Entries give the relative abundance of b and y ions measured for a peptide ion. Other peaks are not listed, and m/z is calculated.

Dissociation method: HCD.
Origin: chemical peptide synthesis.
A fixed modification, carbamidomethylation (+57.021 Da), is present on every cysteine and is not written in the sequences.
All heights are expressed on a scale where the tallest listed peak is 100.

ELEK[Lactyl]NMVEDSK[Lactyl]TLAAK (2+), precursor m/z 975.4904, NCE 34
147.113	29	y1
218.150	36	y2
243.134	21	b2
289.187	43	y3
372.177	6	b3
402.271	27	y4
503.319	41	y5
572.293	10	b4
686.336	8	b5
703.435	10	y6
724.335	16	b11++
790.467	36	y7
817.376	16	b6
905.494	33	y8
1034.536	100	y9
1133.605	71	y10
1264.645	55	y11
1378.688	49	y12
1707.847	7	y14

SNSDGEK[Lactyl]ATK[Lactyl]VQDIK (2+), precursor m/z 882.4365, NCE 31
147.113	62	y1
202.082	72	b2
260.197	62	y2
289.114	22	b3
375.224	29	y3
404.141	24	b4
461.163	9	b5
503.282	61	y4
590.205	2	b6
602.351	64	y5
802.467	41	y6
861.358	3	b8
903.515	100	y7
974.552	97	y8
1174.668	66	y9
1303.710	19	y10
1360.732	12	y11
1389.649	6	b12
1475.759	12	y12
1562.791	28	y13

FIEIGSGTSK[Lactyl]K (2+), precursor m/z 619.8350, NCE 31
147.113	96	y1
261.160	82	b2
340.185	2	y6++
347.229	11	y2
368.695	2	y7++
390.202	63	b3
434.261	27	y3
535.309	18	y4
546.301	6	y10++
560.308	5	b5
592.330	31	y5
647.340	1	b6
679.362	27	y6
704.361	3	b7
736.384	100	y7
805.409	1	b8
849.468	54	y8
978.510	86	y9
1091.594	6	y10

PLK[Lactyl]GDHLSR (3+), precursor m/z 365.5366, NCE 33
175.119	100	y1
211.144	8	b2
256.651	31	y4++
262.151	65	y2
342.675	12	y6++
375.235	55	y3
442.733	39	y7++
512.294	94	y4
583.309	18	b5
627.321	22	y5
684.342	99	y6
884.458	31	y7

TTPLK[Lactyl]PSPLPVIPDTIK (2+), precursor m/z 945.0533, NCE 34
147.113	13	y1
203.103	4	b2
260.197	2	y2
300.155	3	b3
361.245	4	y3
413.239	8	b4
441.768	2	y8++
476.271	2	y4
573.324	69	y5
613.356	8	b5
638.879	1	y12++
686.408	13	y6
738.937	6	y13++
844.006	2	y15++
882.529	40	y8
995.614	2	y9
1092.666	19	y10
1179.698	8	y11
1276.751	100	y12
1476.867	4	y13

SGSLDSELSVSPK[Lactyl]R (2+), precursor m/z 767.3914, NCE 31
145.061	15	b2
175.119	100	y1
232.093	22	b3
345.177	1	b4
460.204	7	b5
472.288	44	y3
494.277	4	y8++
559.320	37	y4
658.388	18	y5
676.278	28	b7
745.420	58	y6
789.362	12	b8
858.504	40	y7
987.547	13	y8
1074.579	28	y9
1159.548	25	b12
1189.606	27	y10
1389.722	2	y12

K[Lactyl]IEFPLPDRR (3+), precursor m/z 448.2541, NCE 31
166.114	14	y2++
175.119	23	y1
272.154	13	y4++
314.207	13	b2
331.220	32	y2
344.189	1	b5++
377.222	38	y6++
443.250	7	b3
446.247	1	y3
449.258	54	b7++
450.756	43	y7++
506.771	15	b8++
515.277	100	y8++
543.300	9	y4
571.819	35	y9++
590.318	4	b4
656.384	1	y5
687.371	2	b5
753.437	7	y6
800.455	1	b6
900.505	1	y7
1012.535	1	b8

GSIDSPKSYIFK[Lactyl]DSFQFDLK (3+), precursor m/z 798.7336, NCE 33
145.061	8	b2
147.113	79	y1
258.145	49	b3
260.197	91	y2
373.172	17	b4
375.224	20	y3
772.384	23	b8
967.999	29	y15++
1011.515	11	y16++
1048.531	100	b10

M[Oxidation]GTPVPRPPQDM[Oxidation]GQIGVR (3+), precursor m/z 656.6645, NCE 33
175.119	12	y1
205.064	62	b2
306.112	17	b3
331.209	2	y3
444.293	2	y4
502.233	1	b5
510.251	3	y9++
607.303	5	y11++
629.373	2	y6
685.354	1	y12++
733.880	40	y13++
776.408	8	y7
783.414	6	y14++
831.941	100	y15++
882.465	2	y16++
891.435	1	y8
910.975	3	y17++
1116.547	1	y10
1213.599	4	y11

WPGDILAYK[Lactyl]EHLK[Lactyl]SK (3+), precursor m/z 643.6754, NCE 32
147.113	63	y1
234.145	48	y2
342.706	6	y5++
407.227	6	y6++
434.261	41	y3
456.188	14	b4
507.285	35	y7++
547.345	24	y4
588.817	65	y8++
624.335	96	y9++
680.877	100	y10++
682.356	6	b6
684.404	43	y5
737.419	43	y11++
748.383	9	b12++
753.393	9	b7
794.933	26	y12++
813.446	27	y6
823.443	50	y13++
871.970	87	y14++
891.957	6	b14++
916.456	18	b8
1013.563	35	y7
1176.626	33	y8
1245.615	2	b10
1247.663	49	y9
1360.747	5	y10

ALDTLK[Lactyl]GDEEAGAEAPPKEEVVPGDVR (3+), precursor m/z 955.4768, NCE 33
175.119	22	y1
185.128	24	b2
274.187	100	y2
300.155	20	b3
401.203	41	b4
514.287	14	b5
543.289	71	y5
642.357	18	y6
661.359	57	y12++
696.878	13	y13++
741.425	12	y7
761.399	6	y14++
825.428	5	y16++
860.947	11	y17++
870.468	9	y8
989.989	9	y19++
999.511	11	y9
1047.503	11	y20++
1076.014	66	y21++
1176.072	33	y22++
1224.658	22	y11
1232.614	5	y23++
1321.711	88	y12
1392.748	22	y13
1521.791	7	y14

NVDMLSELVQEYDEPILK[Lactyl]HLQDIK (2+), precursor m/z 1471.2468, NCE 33
147.113	17	y1
214.119	69	b2
260.197	39	y2
329.146	100	b3
460.186	57	b4
573.270	51	b5
616.366	25	y5
753.425	91	y6
789.345	31	b7
902.429	43	b8
953.541	56	y7
1066.625	27	y8
1276.762	72	y10
1405.805	25	y11

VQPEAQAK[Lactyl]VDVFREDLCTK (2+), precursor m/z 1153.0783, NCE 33
147.113	20	y1
228.134	100	b2
248.160	46	y2
325.187	9	b3
408.191	3	y3
454.230	8	b4
525.267	15	b5
653.325	8	b6
724.362	7	b7
924.479	7	b8
1023.547	10	b9
1080.026	4	b18++
1784.881	19	b15